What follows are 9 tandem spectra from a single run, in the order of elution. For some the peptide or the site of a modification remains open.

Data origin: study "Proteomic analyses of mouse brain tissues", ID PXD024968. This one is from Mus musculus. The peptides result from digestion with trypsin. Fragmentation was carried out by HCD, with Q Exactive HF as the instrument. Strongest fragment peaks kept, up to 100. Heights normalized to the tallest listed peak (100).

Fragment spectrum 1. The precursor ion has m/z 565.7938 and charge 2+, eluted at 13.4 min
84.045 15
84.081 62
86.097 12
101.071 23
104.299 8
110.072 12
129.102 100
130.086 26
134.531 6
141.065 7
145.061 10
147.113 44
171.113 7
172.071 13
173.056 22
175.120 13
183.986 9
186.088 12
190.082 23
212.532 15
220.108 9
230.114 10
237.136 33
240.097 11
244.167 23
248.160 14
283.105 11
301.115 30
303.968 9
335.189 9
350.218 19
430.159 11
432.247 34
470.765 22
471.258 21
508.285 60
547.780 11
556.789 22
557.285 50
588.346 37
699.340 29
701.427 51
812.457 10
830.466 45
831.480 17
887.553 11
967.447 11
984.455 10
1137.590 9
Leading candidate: N[Deamidated]GQEIRPSTK
Assignment confidence: confident
Monoisotopic mass: 1129.5728 Da | Matched intensity: 74%
Peak identities: 147.113 = y1, 248.160 = y2, 335.189 = y3, 432.247 = y4, 588.346 = y5, 701.427 = y6, 830.466 = y7, 508.285 = y9²⁺, 173.056 = b2, 301.115 = b3, 430.159 = b4, 699.340 = b6, 984.455 = b9, 129.102 = y1-H2O, 130.086 = y1-NH3, 812.457 = y7-H2O, 470.765 = y8-H2O²⁺, 471.258 = y8-NH3²⁺, 283.105 = b3-H2O, 967.447 = b9-NH3, 145.061 = a2, 556.789 = prec-H2O²⁺, 557.285 = prec-NH3²⁺, 186.088 = internal-GQ, 84.045 = imm E-H2O, 84.081 = imm K-NH3, 86.097 = imm L/I, 101.071 = imm Q

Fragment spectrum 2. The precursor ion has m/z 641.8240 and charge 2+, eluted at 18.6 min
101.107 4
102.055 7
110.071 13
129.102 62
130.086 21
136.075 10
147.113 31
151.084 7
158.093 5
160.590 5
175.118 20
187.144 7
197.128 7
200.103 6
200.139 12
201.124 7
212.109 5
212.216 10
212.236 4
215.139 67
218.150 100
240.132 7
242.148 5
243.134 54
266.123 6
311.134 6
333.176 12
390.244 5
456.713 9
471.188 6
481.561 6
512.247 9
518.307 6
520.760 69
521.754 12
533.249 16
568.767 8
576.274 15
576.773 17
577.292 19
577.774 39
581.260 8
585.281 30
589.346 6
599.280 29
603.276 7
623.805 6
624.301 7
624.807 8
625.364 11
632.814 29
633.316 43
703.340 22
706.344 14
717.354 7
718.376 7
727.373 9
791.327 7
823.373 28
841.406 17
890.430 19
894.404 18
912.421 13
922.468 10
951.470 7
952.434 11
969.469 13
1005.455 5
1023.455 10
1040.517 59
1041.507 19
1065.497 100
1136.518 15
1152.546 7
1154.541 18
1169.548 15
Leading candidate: not identified

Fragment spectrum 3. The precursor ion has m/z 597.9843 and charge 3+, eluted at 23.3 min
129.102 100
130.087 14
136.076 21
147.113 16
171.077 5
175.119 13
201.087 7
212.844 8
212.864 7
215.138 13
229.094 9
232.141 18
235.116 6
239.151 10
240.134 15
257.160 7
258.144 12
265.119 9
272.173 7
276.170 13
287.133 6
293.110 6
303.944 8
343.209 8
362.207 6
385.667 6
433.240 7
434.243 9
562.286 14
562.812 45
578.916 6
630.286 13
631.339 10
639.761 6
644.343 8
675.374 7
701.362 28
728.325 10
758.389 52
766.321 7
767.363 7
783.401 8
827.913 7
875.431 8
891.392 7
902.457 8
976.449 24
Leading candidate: FKNNYPVQPSRVEGR isolated at M+1
Assignment confidence: fairly confident
Monoisotopic mass: 1789.9224 Da | Matched intensity: 33%
Peak identities: 175.119 = y1, 232.141 = y2, 562.812 = y10²⁺, 644.343 = y11²⁺, 701.362 = y12²⁺, 758.389 = y13²⁺, 276.170 = b2, 783.401 = y7-NH3, 343.209 = internal-SRV, 136.076 = imm Y

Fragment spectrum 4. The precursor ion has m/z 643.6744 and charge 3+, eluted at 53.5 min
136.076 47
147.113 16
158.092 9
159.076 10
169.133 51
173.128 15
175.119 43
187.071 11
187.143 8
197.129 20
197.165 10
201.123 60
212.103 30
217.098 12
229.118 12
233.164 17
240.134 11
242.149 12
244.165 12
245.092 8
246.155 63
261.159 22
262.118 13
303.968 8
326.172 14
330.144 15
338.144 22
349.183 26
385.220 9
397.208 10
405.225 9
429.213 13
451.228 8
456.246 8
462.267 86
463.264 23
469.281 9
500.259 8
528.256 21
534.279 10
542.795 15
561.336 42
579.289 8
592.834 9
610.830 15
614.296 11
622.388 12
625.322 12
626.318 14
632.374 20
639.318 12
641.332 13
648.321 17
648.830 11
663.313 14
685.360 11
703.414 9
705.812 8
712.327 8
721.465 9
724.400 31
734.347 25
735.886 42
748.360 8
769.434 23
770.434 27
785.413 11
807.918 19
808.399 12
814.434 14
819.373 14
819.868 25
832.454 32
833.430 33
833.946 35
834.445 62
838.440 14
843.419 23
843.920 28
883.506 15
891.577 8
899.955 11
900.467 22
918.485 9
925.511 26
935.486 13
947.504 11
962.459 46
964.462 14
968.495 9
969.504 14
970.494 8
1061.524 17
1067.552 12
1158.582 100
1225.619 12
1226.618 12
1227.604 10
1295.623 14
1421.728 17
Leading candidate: KLAYGVHPVEVAEEVMR isolated at M+2
Assignment confidence: confident
Monoisotopic mass: 1926.0033 Da | Matched intensity: 26%
Peak identities: 175.119 = y1, 405.225 = y3, 663.313 = y5, 734.347 = y6, 962.459 = y8, 1061.524 = y9, 1158.582 = y10, 1295.623 = y11, 648.321 = y11²⁺, 843.419 = y15²⁺, 899.955 = y16²⁺, 632.374 = b6, 769.434 = b7, 385.220 = b7²⁺, 158.092 = y1-NH3, 639.318 = y11-H2O²⁺, 326.172 = internal-PVE, 136.076 = imm Y, 770.434 = b7 13C, 843.920 = y15²⁺ 13C

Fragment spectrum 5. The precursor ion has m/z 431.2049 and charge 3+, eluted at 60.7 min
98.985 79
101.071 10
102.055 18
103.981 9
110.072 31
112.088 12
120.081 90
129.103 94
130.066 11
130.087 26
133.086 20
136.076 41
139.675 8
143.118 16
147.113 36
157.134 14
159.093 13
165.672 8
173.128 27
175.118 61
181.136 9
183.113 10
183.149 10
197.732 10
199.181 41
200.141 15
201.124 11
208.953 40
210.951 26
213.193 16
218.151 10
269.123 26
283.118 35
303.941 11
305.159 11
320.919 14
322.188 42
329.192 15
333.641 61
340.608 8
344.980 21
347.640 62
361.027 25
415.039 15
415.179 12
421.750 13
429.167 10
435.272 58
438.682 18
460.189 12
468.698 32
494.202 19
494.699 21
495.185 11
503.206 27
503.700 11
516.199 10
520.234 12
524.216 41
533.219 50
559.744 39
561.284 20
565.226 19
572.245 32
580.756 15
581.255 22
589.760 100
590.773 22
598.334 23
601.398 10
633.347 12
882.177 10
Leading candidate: LIEGNEYIFR with a calcium ion in place of two protons (+37.947 Da); the site is not settled
Assignment confidence: tentative
Could also be: LLEGNEYIFR and a calcium ion in place of two protons (+37.947 Da), position not fixed by the fragments, tentative
Peak identities, taking the likeliest candidate: 175.118 = y1, 322.188 = y2, 435.272 = y3, 598.334 = y4, 533.219 = y8²⁺, 589.760 = y9²⁺, 565.226 = b5, 305.159 = y2-NH3, 524.216 = y8-H2O²⁺, 580.756 = y9-H2O²⁺, 581.255 = y9-NH3²⁺, 199.181 = a2, 102.055 = imm E, 112.088 = imm R-NH3, 120.081 = imm F, 136.076 = imm Y

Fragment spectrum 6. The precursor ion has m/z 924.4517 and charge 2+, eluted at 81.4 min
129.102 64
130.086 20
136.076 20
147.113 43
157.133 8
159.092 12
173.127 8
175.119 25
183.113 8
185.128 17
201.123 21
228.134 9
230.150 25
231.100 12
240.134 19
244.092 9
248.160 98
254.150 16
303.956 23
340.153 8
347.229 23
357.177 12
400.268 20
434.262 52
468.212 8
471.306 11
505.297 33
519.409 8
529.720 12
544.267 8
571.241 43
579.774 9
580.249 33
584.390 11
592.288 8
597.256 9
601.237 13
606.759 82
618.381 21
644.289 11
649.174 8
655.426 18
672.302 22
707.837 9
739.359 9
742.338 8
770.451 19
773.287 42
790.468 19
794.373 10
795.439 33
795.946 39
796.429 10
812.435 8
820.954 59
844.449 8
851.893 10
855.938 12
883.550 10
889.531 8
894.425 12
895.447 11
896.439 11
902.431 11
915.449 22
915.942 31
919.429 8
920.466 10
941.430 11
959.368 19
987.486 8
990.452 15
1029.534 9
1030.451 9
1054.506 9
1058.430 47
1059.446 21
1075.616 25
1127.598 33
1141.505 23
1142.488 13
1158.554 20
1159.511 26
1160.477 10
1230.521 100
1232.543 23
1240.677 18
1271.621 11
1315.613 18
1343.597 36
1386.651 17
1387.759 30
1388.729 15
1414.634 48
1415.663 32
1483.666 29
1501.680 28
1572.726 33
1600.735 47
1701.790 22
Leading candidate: C[Pyro-carbamidomethyl]DVSRGDWVTALASVTK
Assignment confidence: leaning
Peak identities: 147.113 = y1, 248.160 = y2, 347.229 = y3, 434.262 = y4, 505.297 = y5, 618.381 = y6, 790.468 = y8, 889.531 = y9, 1075.616 = y10, 795.439 = y15²⁺, 601.237 = b5, 773.287 = b7, 959.368 = b8, 1058.430 = b9, 529.720 = b9²⁺, 580.249 = b10²⁺, 1230.521 = b11, 1343.597 = b12, 672.302 = b12²⁺, 1414.634 = b13, 1501.680 = b14, 1600.735 = b15, 1701.790 = b16, 129.102 = y1-H2O, 130.086 = y1-NH3, 230.150 = y2-H2O, 571.241 = b10-H2O²⁺, 606.759 = b11-H2O²⁺, 1483.666 = b14-H2O, 742.338 = b14-H2O²⁺, 1315.613 = a12, 1386.651 = a13, 915.449 = prec-H2O²⁺, 915.942 = prec-NH3²⁺, 157.133 = internal-AL-CO, 173.127 = internal-VT-CO, 183.113 = internal-VT-H2O, 185.128 = internal-AL, 201.123 = internal-VT, 159.092 = imm W, 795.946 = y15²⁺ 13C

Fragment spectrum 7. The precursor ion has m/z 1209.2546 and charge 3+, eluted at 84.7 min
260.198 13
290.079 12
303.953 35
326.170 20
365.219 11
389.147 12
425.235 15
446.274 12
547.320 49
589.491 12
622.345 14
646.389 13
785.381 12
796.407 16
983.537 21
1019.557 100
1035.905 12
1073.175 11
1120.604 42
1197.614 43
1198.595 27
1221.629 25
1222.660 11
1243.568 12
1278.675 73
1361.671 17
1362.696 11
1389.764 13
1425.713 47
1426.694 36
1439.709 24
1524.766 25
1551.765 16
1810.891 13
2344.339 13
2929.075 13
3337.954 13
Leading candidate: ELEPVEVVKDSDVELEC[Carbamidomethyl]EVM[Oxidation]GTTPFEVTWLK isolated at M+2
Assignment confidence: fairly confident
Monoisotopic mass: 3622.7310 Da | Matched intensity: 62%
Peak identities: 260.198 = y2, 446.274 = y3, 547.320 = y4, 646.389 = y5, 1019.557 = y8, 1120.604 = y9, 1221.629 = y10, 1278.675 = y11, 1425.713 = y12, 1524.766 = y13, 1243.568 = y21²⁺, 796.407 = b7, 1439.709 = b13, 1810.891 = b16, 1551.765 = b14-NH3, 290.079 = internal-EC[Carbamidomethyl], 326.170 = internal-EPV, 389.147 = internal-C[Carbamidomethyl]EV, 425.235 = internal-PVEV

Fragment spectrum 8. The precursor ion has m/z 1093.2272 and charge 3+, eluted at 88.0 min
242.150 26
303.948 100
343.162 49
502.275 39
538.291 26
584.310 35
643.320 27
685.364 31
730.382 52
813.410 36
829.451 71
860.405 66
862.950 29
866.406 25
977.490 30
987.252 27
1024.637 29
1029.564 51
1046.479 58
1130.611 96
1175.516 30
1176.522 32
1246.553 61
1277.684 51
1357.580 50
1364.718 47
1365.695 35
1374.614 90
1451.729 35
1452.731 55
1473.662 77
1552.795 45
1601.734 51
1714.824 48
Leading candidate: WGKVDGDIRDAAIIDVTSSFTSLVLDNVNR isolated at M+1
Assignment confidence: fairly confident
Monoisotopic mass: 3275.6786 Da | Matched intensity: 42%
Peak identities: 502.275 = y4, 730.382 = y6, 829.451 = y7, 1029.564 = y9, 1130.611 = y10, 1277.684 = y11, 1364.718 = y12, 1451.729 = y13, 1552.795 = y14, 643.320 = b6, 813.410 = b15²⁺, 862.950 = b16²⁺, 343.162 = internal-LDN, 1452.731 = y13 13C

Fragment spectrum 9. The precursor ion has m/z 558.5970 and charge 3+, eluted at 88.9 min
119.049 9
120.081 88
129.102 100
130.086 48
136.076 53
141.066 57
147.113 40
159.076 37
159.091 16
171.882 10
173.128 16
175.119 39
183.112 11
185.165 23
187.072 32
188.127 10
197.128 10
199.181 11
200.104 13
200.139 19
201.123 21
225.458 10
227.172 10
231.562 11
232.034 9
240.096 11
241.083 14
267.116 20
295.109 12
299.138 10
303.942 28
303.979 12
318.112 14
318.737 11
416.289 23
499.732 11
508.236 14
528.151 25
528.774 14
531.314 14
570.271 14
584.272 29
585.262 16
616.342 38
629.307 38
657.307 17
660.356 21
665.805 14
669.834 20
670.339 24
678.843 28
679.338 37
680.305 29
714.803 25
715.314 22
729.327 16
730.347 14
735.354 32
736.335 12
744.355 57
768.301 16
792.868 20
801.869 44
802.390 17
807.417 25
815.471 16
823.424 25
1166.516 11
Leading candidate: ADMVIEAVFEDLGVK with a calcium ion in place of two protons (+37.947 Da) (unlocalised)
Assignment confidence: fairly confident
Peak identities: 147.113 = y1, 416.289 = y4, 531.314 = y5, 660.356 = y6, 807.417 = y7, 629.307 = y11²⁺, 678.843 = y12²⁺, 744.355 = y13²⁺, 801.869 = y14²⁺, 187.072 = b2, 318.112 = b3, 768.301 = b7, 129.102 = y1-H2O, 130.086 = y1-NH3, 669.834 = y12-H2O²⁺, 670.339 = y12-NH3²⁺, 735.354 = y13-H2O²⁺, 792.868 = y14-H2O²⁺, 159.076 = a2, 120.081 = imm F